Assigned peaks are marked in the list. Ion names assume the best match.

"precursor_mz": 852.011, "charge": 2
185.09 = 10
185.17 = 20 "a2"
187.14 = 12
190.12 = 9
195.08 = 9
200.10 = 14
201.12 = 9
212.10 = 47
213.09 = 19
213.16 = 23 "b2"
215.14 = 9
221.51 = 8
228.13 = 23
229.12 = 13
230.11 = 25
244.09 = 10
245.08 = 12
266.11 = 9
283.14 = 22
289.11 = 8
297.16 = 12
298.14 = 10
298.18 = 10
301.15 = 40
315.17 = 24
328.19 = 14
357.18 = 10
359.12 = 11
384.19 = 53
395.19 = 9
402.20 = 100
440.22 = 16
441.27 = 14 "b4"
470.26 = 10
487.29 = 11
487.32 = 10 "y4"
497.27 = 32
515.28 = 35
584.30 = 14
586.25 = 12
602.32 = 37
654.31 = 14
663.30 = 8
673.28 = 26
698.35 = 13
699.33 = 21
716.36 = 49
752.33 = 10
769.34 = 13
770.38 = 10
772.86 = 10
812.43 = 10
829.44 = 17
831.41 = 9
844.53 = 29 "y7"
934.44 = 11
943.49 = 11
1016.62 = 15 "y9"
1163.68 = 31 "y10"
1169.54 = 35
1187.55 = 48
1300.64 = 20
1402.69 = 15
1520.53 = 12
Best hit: LVLDVFTAPFLNLLK
Confidence: strong, 90%
PTMs: none; Elemental formula: C84H135N17O20; Theoretical neutral mass: 1702.0069 Da; Explained intensity: 11%; Bond coverage: 6 of 14; From protein: Importin alpha re-exporter (CSE1, P33307); Residues the ladder does not order: L1-V2, L3-D4, T7-A8, P9-L11, N12-K15

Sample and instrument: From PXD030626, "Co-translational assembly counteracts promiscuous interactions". The biological material was derived from Saccharomyces cerevisiae. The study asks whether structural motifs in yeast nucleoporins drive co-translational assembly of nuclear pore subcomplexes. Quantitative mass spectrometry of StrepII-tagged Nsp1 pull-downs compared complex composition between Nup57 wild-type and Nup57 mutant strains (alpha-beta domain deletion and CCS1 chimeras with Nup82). Sample conditions: material: affinity pull-down eluate. Digested with trypsin. Note that the instrument was Orbitrap Fusion Lumos. The software merged each recognised isotope cluster into one peak at charge 1.